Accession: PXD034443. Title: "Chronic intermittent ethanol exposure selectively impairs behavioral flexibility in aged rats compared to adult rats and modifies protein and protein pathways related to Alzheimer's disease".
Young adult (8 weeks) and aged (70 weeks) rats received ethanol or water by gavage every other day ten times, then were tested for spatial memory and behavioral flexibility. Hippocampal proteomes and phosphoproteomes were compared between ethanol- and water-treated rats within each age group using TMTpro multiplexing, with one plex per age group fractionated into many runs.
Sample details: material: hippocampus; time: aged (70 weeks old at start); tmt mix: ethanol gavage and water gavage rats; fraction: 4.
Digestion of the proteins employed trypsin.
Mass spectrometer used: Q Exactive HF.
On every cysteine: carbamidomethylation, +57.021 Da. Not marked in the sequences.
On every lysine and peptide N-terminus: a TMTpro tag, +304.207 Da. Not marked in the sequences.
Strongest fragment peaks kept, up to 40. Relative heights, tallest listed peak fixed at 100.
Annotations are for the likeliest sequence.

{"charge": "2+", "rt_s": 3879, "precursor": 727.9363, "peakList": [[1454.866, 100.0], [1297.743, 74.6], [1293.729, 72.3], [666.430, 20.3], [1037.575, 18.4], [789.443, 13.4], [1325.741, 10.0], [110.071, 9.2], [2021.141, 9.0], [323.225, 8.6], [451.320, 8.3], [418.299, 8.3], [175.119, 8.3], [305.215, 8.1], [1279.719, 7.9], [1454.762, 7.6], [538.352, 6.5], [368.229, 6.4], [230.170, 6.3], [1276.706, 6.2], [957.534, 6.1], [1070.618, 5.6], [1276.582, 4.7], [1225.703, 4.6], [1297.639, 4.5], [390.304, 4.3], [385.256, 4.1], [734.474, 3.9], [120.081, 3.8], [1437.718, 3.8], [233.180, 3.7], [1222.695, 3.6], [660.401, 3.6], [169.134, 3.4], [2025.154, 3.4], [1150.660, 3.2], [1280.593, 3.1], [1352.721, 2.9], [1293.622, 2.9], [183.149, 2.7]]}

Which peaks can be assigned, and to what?
| m/z | ion |
|---|---|
| 175.119 | y1 +R |
| 385.256 | y3 +PL |
| 666.430 | y6 +PAL |
| 1037.575 | y10 |
| 418.299 | b1 +I |
| 660.401 | b4 +GGQ |
| 789.443 | b5 +E |
| 957.534 | b7 +PA |
| 1070.618 | b8 +L |
| 368.229 | y3-NH3 |
| 390.304 | a1 |
| 1454.866 | precursor |
| 305.215 | tag ion |

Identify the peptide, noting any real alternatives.
IGGQEPALPLR
Match confidence: 99%

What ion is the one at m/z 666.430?
That's y6 at m/z 666.430, in other words the last 6 residues (PALPLR), charge 1+.

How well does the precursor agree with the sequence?
Calculation gives m/z 727.9362, hence an error of +0.2 ppm.

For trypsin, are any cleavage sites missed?
None.